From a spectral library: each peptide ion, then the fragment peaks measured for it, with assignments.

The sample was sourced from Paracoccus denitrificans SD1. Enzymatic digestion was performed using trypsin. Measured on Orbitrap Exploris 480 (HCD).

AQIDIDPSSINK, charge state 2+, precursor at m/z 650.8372
  [101.072 3] "immonium Q"
  [110.072 6]
  [120.081 4]
  [129.102 7] "y1-H2O+"
  [136.076 4]
  [143.118 3]
  [147.112 4] "y1+"
  [155.081 4]
  [166.049 7]
  [172.108 6] "a2+"
  [175.119 4]
  [183.076 39] "b2-NH3+"
  [200.103 100] "b2+"
  [201.123 10] "int. SI"
  [229.118 10] "int. ID"
  [242.149 7] "int. QI"
  [261.156 10] "y2+"
  [282.145 4]
  [300.155 4]
  [313.186 7] "b3+"
  [371.192 3]
  [374.240 3] "y3+"
  [428.214 9] "b4+"
  [457.228 3] "int. IDID"
  [461.272 4] "y4+"
  [500.236 3]
  [628.333 4] "y6-NH3+"
  [645.356 58] "y6+"
  [703.375 4]
  [728.345 4]
  [760.383 17] "y7+"
  [815.417 10]
  [818.396 12]
  [873.470 12] "y8+"
  [902.445 3]
  [931.482 5]
  [988.493 25] "y9+"
  [1060.508 3]
  [1073.559 4]
  [1101.577 29] "y10+"
Confidence in the match: 0.99

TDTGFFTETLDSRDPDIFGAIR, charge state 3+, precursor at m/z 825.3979
  [171.076 13]
  [175.119 10] "y1+"
  [189.087 17] "a2+"
  [217.082 44] "b2+"
  [256.093 6]
  [306.145 13] "int. TGF"
  [318.130 9] "b3+"
  [319.129 5]
  [357.140 12] "b4-H2O+"
  [375.150 7] "b4+"
  [474.197 4] "int. DSRD"
  [476.214 5]
  [494.224 9] "a5+"
  [504.209 9] "b5-H2O+"
  [522.219 9] "b5+"
  [563.331 4] "y5+"
  [623.830 50] "y11++"
  [651.276 4] "b6-H2O+"
  [676.414 22] "y6+"
  [681.343 10] "y12++"
  [737.885 8] "y13++"
  [747.364 12]
  [788.410 29] "y14++"
  [843.923 4] "y15-H2O++"
  [852.930 24] "y15++"
  [888.493 35] "y8+"
  [903.454 83] "y16++"
  [918.418 5]
  [967.984 7] "y17-H2O++"
  [976.989 100] "y17++"
  [1018.479 6]
  [1050.524 27] "y18++"
  [1065.482 8]
  [1070.529 4] "y19-NH3++"
  [1079.036 44] "y19++"
  [1121.058 4]
  [1129.559 32] "y20++"
  [1187.575 8]
  [1204.542 9]
  [1277.567 6]
Confidence in the match: 0.99

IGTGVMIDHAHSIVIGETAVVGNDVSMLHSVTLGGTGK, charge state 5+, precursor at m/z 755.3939
  [287.099 10] "int. GND"
  [386.165 9] "int. VGND"
  [419.225 15] "y5+"
  [599.309 10]
  [605.314 10]
  [605.977 8]
  [610.300 9] "b12++"
  [633.358 13] "y7+"
  [644.341 22] "y13++"
  [657.834 9] "b13-H2O++"
  [666.841 15] "b13++"
  [693.872 15] "y14++"
  [716.373 41] "b14++"
  [751.388 9] "y15++"
  [751.884 10] "y15++ iso1"
  [772.916 24] "b15++"
  [773.418 25] "b15++ iso1"
  [801.433 14] "b16++"
  [808.410 26] "y16++"
  [819.456 27] "y9+"
  [827.917 8] "y17-H2O++"
  [828.412 15] "y17-NH3++"
  [836.919 100] "y17++"
  [865.947 27] "b17++"
  [866.450 31] "b17++ iso1"
  [877.942 8] "y18-NH3++"
  [886.453 69] "y18++"
  [894.458 9]
  [907.466 57] "b18-H2O++"
  [916.470 32] "b18++"
  [930.485 9]
  [935.985 17] "y19++"
  [942.985 47] "b19-H2O++"
  [951.990 31] "b19++"
  [956.519 32] "y10+"
  [1001.530 12] "b20++"
  [1002.028 17] "b20++ iso1"
  [1069.597 14] "y11+"
  [1287.671 21] "y13+"
  [1431.737 8] "b14+"
Confidence in the match: 0.99

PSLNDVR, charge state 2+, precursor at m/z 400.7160
  [70.066 100] "immonium P"
  [72.082 3] "immonium V"
  [74.061 1]
  [78.153 1]
  [86.097 14] "immonium L/I"
  [97.363 1]
  [110.072 2]
  [116.071 2]
  [129.102 1]
  [136.076 1]
  [157.097 15] "a2+"
  [158.093 1] "y1-NH3+"
  [167.082 6] "b2-H2O+"
  [173.128 2] "int. SL-CO"
  [175.119 10] "y1+"
  [185.092 14] "b2+"
  [201.123 2] "int. SL"
  [215.138 2]
  [243.134 1]
  [257.161 1] "y2-NH3+"
  [274.187 41] "y2+"
  [280.166 2] "b3-H2O+"
  [343.161 2] "int. LND"
  [389.216 1] "y3+"
  [430.193 1] "int. SLND"
  [486.231 1] "y4-NH3+"
  [503.257 6] "y4+"
  [527.246 3] "b5+"
  [559.320 2]
  [616.341 14] "y5+"
  [685.362 1] "y6-H2O+"
  [686.351 1] "y6-NH3+"
  [703.373 28] "y6+"
Confidence in the match: 0.99

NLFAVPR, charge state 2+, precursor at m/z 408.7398
  [65.483 4]
  [70.066 6] "immonium P"
  [72.081 16] "immonium V"
  [86.097 54] "immonium L/I"
  [87.056 5] "a1+"
  [88.040 21]
  [104.053 37]
  [120.081 28] "immonium F"
  [141.102 4]
  [143.118 5] "int. AV-CO"
  [147.113 4]
  [155.118 10]
  [171.113 3] "int. AV"
  [175.119 13] "y1+"
  [183.113 15]
  [200.139 100] "a2+"
  [201.069 5]
  [219.113 5] "int. FA"
  [228.134 23] "b2+"
  [229.064 4]
  [233.165 5]
  [246.090 18]
  [255.145 18] "y2-NH3+"
  [272.172 12] "y2+"
  [295.176 3] "y5++"
  [314.153 4]
  [345.224 15]
  [355.262 4]
  [356.710 7]
  [371.240 9] "y3+"
  [375.202 6] "b3+"
  [391.713 9]
  [427.237 3]
  [442.277 43] "y4+"
  [458.307 16]
  [571.392 16]
  [589.345 83] "y5+"
  [668.407 3]
  [685.434 11]
  [712.415 10]
Confidence in the match: 0.99